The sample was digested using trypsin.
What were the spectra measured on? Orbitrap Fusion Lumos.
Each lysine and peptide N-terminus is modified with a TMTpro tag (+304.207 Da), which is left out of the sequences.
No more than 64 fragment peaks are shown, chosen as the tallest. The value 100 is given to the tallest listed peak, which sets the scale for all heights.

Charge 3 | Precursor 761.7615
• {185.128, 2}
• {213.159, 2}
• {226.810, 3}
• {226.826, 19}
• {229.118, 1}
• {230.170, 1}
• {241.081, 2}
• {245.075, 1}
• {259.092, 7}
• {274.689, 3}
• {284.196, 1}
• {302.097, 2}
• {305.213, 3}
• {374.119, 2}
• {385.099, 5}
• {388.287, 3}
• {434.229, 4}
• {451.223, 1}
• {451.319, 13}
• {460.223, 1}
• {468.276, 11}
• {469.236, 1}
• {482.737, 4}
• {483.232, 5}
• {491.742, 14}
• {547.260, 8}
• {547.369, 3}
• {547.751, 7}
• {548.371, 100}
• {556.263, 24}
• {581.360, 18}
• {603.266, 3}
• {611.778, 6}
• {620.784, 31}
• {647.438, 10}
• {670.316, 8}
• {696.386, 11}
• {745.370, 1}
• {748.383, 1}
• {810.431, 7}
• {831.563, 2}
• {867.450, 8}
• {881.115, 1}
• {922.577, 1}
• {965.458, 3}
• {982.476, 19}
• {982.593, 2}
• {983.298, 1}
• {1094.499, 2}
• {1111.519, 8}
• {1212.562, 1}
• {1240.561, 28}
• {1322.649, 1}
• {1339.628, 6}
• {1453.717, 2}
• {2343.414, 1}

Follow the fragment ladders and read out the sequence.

For the precursor at m/z 761.7615 in charge state 3+, the neutral mass is 2282.263 Da.

y series (read from the C-terminus; start 19.018, water plus a proton):
y1 451.319: +432.301 = K(+304.21)
y2 548.371: +97.052 = P
y3 647.438: +99.067 = V
y5 831.563: +184.125 = a gap consistent with A + L/I
MH+ exceeds the last y ion by 1451.71, corresponding to a gap, left open

b ions read from the N-terminal end; the starting point is a proton (1.007):
b1 468.276: +467.269 = Y with the terminal +304.21
b2 581.360: +113.084 = L/I
b3 696.386: +115.026 = D
b4 810.431: +114.045 = N
b5 867.450: +57.019 = G
b6 982.476: +115.026 = D
b7 1111.519: +129.043 = E
b8 1240.561: +129.042 = E
b9 1339.628: +99.067 = V

Given the precursor mass, the b ion at 1339.628 and the y ion at 831.563 break bonds that are 113.09 apart: L/I

What the steps support is YLDNGDEEVL<gap 184.125>VPK; they leave the rest open. L stands for leucine or isoleucine, which have the same mass.

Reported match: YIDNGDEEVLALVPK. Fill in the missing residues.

184.125 = AL (calculated 184.121)
The peptide's calculated mass is 2282.266 Da.

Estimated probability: 99%
Fragment annotation:
  451.319 y1
  548.371 y2
  274.689 y2²⁺
  647.438 y3
  831.563 y5
  468.276 b1
  581.360 b2
  696.386 b3
  810.431 b4
  867.450 b5
  982.476 b6
  1111.519 b7
  1240.561 b8
  1339.628 b9
  965.458 b6-NH3
  1094.499 b7-NH3
  1212.562 a8
  185.128 internal-LA
  213.159 internal-VL
  229.118 internal-ID
  241.081 internal-EE-H2O
  245.075 internal-DE
  259.092 internal-EE
  284.196 internal-VLA
  302.097 internal-GDE
  374.119 internal-DEE
  305.213 intact tag